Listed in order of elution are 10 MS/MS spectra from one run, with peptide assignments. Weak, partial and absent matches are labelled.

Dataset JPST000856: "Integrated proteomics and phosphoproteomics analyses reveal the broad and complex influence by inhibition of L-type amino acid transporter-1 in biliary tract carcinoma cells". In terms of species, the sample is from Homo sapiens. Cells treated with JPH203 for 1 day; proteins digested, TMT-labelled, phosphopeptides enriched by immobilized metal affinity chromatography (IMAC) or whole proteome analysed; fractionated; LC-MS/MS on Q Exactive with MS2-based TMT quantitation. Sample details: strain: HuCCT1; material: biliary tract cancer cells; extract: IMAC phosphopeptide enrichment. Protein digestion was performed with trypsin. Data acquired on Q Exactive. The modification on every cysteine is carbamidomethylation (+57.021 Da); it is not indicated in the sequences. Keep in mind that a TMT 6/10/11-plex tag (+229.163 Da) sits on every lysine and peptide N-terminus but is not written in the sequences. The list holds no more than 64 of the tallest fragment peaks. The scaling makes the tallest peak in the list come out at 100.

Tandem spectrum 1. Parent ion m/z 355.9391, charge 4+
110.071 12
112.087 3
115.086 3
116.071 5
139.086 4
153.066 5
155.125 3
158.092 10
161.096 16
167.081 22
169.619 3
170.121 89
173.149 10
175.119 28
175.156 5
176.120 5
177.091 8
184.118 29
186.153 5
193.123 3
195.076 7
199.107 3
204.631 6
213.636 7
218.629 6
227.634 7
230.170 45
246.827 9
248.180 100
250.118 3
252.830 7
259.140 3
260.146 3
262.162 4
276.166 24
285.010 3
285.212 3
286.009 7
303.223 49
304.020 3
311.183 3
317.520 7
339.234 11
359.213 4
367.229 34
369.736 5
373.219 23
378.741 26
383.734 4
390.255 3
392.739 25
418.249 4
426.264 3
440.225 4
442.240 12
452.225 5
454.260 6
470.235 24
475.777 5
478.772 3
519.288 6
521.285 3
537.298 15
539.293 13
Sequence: no confident match

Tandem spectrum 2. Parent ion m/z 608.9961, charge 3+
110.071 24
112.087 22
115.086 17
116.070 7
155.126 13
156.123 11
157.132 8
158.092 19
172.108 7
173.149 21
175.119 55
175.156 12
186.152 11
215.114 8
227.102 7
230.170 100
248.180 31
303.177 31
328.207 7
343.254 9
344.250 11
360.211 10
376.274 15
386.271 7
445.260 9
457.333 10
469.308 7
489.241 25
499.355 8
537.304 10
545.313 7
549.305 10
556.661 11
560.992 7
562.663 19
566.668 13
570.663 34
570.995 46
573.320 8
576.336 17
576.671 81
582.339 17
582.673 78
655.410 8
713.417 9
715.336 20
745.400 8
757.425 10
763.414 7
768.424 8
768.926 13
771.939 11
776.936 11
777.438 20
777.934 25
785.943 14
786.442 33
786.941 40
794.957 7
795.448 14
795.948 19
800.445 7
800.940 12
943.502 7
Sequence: LRSS[+79.9663]KPEGEAGR, low; LRS[+79.9663]SKPEGEAGR, low
Labelled peaks, taking the likeliest candidate: [(112.087, "imm(R-NH3)"), (158.092, "y1-NH3"), (175.119, "y1"), (215.114, "y2-NH3"), (230.170, "intact tag"), (303.177, "y3"), (328.207, "b4-H3PO4^2"), (343.254, "b1"), (489.241, "y5"), (499.355, "b2"), (576.336, "p-H3PO4^3"), (655.410, "b4-H3PO4"), (715.336, "y7")]

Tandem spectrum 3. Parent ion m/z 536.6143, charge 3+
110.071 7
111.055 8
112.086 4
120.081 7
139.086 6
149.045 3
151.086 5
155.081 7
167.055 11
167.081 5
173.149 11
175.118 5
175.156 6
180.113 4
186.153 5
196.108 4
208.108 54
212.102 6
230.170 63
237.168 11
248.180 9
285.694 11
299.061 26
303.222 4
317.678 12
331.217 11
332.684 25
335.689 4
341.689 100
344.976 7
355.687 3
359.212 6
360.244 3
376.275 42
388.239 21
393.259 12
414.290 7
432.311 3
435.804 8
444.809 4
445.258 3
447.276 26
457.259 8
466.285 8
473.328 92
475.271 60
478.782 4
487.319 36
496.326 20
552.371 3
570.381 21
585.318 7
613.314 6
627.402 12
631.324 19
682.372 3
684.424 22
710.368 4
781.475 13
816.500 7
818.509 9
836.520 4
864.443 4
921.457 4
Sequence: unidentified

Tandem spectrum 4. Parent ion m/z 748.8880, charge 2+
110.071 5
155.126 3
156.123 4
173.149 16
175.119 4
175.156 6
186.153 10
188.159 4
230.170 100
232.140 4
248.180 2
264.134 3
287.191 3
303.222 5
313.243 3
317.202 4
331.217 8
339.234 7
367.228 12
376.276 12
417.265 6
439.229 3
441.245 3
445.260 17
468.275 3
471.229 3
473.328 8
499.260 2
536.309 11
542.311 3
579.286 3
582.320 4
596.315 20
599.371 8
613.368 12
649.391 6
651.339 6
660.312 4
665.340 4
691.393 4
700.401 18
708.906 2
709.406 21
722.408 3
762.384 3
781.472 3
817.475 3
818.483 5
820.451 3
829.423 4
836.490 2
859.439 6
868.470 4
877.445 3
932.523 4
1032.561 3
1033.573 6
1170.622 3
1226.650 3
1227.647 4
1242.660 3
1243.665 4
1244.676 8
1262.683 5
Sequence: HTNS[+79.9663]VICK, high
Calculated mass: 1495.7624 Da
Order taken from the database: S4-V5
Labelled peaks: [(110.071, "imm(H)"), (230.170, "intact tag"), (339.234, "a1"), (367.228, "b1"), (376.276, "y1"), (468.275, "b2"), (536.309, "y2"), (582.320, "b3"), (649.391, "y3"), (651.339, "b4-H3PO4"), (817.475, "y5-H3PO4"), (1032.561, "y7-H3PO4")]

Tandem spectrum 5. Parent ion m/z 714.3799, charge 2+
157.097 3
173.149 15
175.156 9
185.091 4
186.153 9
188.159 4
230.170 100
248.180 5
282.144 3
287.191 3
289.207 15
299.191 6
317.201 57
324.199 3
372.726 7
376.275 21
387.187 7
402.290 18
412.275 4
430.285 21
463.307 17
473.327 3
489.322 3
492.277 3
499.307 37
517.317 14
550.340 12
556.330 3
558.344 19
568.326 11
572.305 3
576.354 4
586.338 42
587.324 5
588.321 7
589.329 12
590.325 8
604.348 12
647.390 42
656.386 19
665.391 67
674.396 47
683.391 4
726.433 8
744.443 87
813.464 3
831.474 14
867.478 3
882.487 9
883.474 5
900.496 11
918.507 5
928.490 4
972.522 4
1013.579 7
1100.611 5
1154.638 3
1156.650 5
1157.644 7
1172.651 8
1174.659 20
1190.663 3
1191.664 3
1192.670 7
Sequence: SLSS[+79.9663]PPSSK, medium; SLS[+79.9663]SPPSSK, very low
Labelled peaks, taking the likeliest candidate: [(157.097, "internal PS-CO"), (185.091, "internal PS"), (230.170, "intact tag"), (282.144, "internal PPS"), (289.207, "a1"), (317.201, "b1"), (324.199, "y4^2"), (372.726, "y5^2"), (376.275, "y1"), (402.290, "a2"), (412.275, "b2-H2O"), (430.285, "b2"), (463.307, "y2"), (489.322, "a3"), (499.307, "b3-H2O"), (517.317, "b3"), (550.340, "y3"), (586.338, "b4-H3PO4"), (647.390, "y4"), (665.391, "p-H3PO4^2"), (683.391, "b5-H3PO4"), (726.433, "y5-H2O"), (744.443, "y5"), (813.464, "y6-H3PO4"), (867.478, "b7-H3PO4"), (900.496, "y7-H3PO4"), (1013.579, "y8-H3PO4")]

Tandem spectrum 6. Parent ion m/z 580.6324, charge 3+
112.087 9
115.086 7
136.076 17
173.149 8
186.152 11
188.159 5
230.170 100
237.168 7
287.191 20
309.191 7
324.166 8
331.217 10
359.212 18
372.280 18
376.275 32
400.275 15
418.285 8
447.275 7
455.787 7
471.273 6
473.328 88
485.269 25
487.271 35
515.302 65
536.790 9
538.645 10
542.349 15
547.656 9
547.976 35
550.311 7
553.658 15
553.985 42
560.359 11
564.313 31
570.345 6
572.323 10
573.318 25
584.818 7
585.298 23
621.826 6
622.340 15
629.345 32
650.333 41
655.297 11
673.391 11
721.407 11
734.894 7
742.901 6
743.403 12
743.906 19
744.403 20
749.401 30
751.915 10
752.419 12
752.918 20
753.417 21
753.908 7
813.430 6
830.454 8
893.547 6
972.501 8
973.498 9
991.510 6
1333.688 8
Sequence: no reliable match

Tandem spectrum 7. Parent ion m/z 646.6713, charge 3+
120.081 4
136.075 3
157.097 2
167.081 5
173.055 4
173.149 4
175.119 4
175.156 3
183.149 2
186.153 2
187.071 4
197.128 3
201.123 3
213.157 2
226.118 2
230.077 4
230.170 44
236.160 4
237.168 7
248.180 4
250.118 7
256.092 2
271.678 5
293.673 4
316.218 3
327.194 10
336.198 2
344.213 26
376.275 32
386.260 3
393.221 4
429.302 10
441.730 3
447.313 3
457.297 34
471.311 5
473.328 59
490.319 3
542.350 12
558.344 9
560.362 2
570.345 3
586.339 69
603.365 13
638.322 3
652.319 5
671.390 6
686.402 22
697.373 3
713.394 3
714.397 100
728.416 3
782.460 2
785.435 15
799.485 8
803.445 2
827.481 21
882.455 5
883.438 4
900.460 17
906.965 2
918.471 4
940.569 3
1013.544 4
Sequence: not identified

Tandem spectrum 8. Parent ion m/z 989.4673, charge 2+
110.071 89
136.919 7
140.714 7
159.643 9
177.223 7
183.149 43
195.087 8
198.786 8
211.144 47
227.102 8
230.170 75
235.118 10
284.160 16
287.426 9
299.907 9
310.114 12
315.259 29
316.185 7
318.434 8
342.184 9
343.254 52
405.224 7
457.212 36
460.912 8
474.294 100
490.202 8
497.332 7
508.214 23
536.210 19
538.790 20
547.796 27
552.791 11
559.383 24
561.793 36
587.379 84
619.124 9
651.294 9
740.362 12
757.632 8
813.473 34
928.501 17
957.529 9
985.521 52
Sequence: unknown

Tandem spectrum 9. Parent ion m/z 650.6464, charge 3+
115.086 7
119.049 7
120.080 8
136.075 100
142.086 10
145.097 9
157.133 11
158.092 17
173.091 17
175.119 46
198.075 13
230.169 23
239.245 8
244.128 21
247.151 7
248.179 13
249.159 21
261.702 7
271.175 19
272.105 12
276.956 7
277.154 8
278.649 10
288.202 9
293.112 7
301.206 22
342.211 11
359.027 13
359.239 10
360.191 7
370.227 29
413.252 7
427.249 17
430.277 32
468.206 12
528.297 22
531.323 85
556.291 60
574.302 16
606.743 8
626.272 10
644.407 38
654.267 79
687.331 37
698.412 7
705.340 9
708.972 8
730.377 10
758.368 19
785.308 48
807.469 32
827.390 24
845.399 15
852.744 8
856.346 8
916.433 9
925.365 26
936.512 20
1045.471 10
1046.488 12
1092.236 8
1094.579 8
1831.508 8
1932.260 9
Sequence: unassigned

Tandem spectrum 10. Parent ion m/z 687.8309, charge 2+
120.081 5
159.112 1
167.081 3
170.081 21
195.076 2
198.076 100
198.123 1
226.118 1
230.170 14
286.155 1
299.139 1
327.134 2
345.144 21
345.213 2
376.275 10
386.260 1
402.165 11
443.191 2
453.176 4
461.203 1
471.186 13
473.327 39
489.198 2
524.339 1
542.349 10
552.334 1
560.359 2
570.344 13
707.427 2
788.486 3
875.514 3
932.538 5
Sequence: S[+79.9663]PGPSS[+79.9663]PK, very low; S[+79.9663]PGPS[+79.9663]SPK, very low
Labelled peaks, taking the likeliest candidate: [(230.170, "intact tag"), (376.275, "y1"), (473.327, "y2"), (542.349, "y3-H3PO4")]